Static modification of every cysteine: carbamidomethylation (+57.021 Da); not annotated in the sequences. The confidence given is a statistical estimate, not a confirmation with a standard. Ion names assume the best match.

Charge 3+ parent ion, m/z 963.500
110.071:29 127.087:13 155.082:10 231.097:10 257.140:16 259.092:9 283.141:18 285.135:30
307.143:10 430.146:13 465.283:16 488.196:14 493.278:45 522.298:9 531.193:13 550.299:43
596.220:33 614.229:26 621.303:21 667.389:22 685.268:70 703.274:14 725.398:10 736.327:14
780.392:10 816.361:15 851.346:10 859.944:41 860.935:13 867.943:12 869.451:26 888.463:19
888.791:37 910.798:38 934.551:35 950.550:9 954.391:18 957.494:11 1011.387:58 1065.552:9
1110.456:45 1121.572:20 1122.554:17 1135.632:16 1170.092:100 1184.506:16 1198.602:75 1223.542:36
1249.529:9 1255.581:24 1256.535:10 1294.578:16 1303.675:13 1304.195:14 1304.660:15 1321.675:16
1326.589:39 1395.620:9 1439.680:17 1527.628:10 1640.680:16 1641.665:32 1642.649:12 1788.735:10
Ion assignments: 127.087 is a2, 155.082 is b2, 283.141 is b4, 465.283 is a6, 493.278 is b6, 550.299 is b7, 667.389 is y7, 725.398 is y16^2, 859.944 is y19^2, 888.463 is y30^3, 888.791 is y30^3 13C, 934.551 is y10, 957.494 is precursor-H2O^3, 1121.572 is y25^2, 1135.632 is y13, 1170.092 is y26^2, 1198.602 is y27^2, 1303.675 is y29^2, 1304.660 is y15-NH3, 1321.675 is y15, 1439.680 is b17
First choice: GPAGPIGPP[+15.9949]GPAGQPGDKGEGGSPGLPGIAGPR
Est. probability: 30%
Close rivals: GPAGPIGPPGPAGQP[+15.9949]GDKGEGGSPGLPGIAGPR (5%)

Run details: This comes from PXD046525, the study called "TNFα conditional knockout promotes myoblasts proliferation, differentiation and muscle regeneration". The material is from Mus musculus. Sample conditions: material: primary myoblasts; genotype: floxed control (Tnf flox); time: 2 days differentiation; extract: nuclear protein fraction. enzyme=trypsin. Measured on Orbitrap Exploris 480 (HCD).